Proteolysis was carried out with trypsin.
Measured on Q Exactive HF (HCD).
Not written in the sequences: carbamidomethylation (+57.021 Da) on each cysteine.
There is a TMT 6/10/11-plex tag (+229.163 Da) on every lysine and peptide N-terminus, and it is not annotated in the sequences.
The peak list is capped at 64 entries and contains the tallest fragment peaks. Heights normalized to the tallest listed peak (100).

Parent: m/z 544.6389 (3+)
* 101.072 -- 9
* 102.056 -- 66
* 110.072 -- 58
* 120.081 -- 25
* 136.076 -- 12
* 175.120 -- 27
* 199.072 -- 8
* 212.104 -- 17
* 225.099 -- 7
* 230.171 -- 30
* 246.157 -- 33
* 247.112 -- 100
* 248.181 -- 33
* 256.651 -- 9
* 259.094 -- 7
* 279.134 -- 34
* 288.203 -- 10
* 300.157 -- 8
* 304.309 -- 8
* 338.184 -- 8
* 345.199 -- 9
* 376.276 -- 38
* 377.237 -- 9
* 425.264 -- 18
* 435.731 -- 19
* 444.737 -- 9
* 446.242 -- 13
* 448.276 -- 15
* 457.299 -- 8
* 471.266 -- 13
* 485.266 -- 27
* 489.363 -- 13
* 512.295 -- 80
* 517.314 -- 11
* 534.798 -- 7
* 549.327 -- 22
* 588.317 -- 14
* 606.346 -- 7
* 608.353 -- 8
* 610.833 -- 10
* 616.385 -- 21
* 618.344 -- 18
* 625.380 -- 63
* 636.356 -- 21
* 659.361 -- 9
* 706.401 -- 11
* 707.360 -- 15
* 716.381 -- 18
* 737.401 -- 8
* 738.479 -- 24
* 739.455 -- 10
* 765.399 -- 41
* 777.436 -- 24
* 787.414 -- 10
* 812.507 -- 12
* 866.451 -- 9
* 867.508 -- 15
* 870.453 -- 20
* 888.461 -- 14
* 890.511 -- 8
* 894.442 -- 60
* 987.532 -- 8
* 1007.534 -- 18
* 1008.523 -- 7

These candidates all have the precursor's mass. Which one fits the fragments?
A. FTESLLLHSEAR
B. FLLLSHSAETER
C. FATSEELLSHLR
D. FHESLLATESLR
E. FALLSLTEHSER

Final answer: C, FATSEELLSHLR.

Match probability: 0.99
Assignments: 512.295 -> y4, 102.056 -> immonium E, 625.380 -> y5, 894.442 -> b6, 110.072 -> immonium H, 765.399 -> b5, 230.171 -> intact tag, 175.120 -> y1, 120.081 -> immonium F, 549.327 -> b3, 636.356 -> b4, 425.264 -> y3, 618.344 -> b4-H2O, 1007.534 -> b7, 867.508 -> y7, 448.276 -> b2, 288.203 -> y2, 256.651 -> y4 2+, 866.451 -> a6, 377.237 -> b1, 737.401 -> a5, 608.353 -> y5-NH3, 338.184 -> int LSH